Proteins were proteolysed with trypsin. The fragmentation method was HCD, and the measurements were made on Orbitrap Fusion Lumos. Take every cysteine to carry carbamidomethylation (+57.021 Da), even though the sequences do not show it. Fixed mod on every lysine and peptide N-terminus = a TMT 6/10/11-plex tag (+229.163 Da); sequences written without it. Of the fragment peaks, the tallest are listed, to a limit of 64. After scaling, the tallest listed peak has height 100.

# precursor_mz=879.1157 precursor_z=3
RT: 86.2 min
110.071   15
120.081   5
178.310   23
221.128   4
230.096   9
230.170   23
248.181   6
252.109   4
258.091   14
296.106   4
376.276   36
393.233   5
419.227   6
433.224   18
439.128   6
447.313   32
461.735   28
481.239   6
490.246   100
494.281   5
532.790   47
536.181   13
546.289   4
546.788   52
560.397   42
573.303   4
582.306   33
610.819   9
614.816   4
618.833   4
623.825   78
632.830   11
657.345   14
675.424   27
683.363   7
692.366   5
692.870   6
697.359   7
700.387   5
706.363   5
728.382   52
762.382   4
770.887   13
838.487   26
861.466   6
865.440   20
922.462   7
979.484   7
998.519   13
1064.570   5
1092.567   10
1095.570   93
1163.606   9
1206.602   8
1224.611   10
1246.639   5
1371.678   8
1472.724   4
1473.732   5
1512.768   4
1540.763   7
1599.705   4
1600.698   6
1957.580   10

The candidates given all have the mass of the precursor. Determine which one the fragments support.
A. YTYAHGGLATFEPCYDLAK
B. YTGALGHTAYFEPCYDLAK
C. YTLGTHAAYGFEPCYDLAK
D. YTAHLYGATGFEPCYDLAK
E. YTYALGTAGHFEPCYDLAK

YTYAHGGLATFEPCYDLAK, choice A.

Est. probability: 0.99
Peak assignments:
110.071	imm(H)
120.081	imm(F)
230.096	int(PC-CO)
230.170	tag ion
252.109	int(HGG)
258.091	int(PC)
376.276	y1
393.233	b1
433.224	b5^2+
439.128	int(CYD)
447.313	y2
461.735	b6^2+
481.239	b7-H2O^2+
490.246	b7^2+
494.281	b2
536.181	int(PCYD)
546.788	b8^2+
560.397	y3
573.303	b9-H2O^2+
582.306	b9^2+
623.825	b10-H2O^2+
632.830	b10^2+
657.345	b3
675.424	y4
697.359	b11-H2O^2+
700.387	a4
706.363	b11^2+
728.382	b4
770.887	b12^2+
838.487	y5
865.440	b5
922.462	b6
979.484	b7
998.519	y6
1064.570	a8
1092.567	b8
1095.570	y7
1163.606	b9
1206.602	y8-H2O
1224.611	y8
1246.639	b10-H2O
1371.678	y9
1472.724	y10
1473.732	y10 isotope
1512.768	a12
1540.763	b12